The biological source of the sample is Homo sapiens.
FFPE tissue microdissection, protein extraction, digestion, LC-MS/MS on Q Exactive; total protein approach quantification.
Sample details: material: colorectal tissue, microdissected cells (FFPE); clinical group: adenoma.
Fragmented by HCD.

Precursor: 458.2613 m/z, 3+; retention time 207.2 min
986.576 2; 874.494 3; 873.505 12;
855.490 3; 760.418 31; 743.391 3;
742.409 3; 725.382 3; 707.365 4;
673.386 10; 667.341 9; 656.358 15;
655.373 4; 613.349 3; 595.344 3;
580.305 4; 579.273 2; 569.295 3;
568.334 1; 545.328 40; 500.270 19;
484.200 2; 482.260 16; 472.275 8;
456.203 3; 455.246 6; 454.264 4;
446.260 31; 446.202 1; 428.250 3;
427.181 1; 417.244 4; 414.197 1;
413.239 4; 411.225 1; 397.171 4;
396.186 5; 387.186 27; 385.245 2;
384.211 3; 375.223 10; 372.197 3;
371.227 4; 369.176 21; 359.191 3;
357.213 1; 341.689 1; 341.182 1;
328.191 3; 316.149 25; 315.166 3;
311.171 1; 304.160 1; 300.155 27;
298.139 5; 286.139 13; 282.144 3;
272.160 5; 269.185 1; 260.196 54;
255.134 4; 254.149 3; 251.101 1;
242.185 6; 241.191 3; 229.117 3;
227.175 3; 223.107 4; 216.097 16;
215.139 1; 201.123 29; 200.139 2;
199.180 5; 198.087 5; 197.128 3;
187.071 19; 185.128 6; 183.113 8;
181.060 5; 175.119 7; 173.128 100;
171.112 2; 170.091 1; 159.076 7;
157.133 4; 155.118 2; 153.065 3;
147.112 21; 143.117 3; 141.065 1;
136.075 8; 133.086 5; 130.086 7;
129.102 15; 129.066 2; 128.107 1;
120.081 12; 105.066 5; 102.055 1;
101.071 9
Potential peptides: {"SLDALLSQVADLK": 0.99}
PTMs: none
Chemical formula: C60H105N15O21
Calculated mass: 1371.7609 Da
Bond coverage: 11 of 12
From protein: Mediator of RNA polymerase II transcription subunit 8 (MED8, Q96G25)
Location: 11-23
Observed mass: 1371.762 Da
Order not fixed by the main ion series: S1-L2
Assignments: 101.071 (imm. Q), 129.102 (y1-H2O), 130.086 (y1-NH3), 143.117 (internal VA-CO), 147.112 (y1), 157.133 (internal AL-CO), 159.076 (internal DA-CO), 171.112 (internal VA), 173.128 (a2), 183.113 (b2-H2O), 185.128 (internal AL), 187.071 (internal DA), 198.087 (internal SQ-H2O), 199.180 (internal LL-CO), 201.123 (b2), 216.097 (internal SQ), 227.175 (internal LL), 229.117 (internal LD), 242.185 (y2-H2O), 260.196 (y2), 286.139 (internal VAD), 298.139 (b3-H2O), 300.155 (internal LDA), 315.166 (internal SQV), 316.149 (b3), 328.191 (y6-H2O++), 357.213 (y3-H2O), 359.191 (a4), 369.176 (b4-H2O), 372.197 (y7-NH3++), 375.223 (y3), 385.245 (internal ALLS), 387.186 (b4), 413.239 (internal LDAL), 414.197 (internal QVAD), 428.250 (y4-H2O), 446.260 (y4), 472.275 (a5), 482.260 (b5-H2O), 500.270 (b5), 545.328 (y5), 595.344 (b6-H2O), 613.349 (b6), 655.373 (y6-H2O), 656.358 (y6-NH3), 673.386 (y6), 742.409 (y7-H2O), 743.391 (y7-NH3), 760.418 (y7), 855.490 (y8-H2O), 873.505 (y8), 986.576 (y9)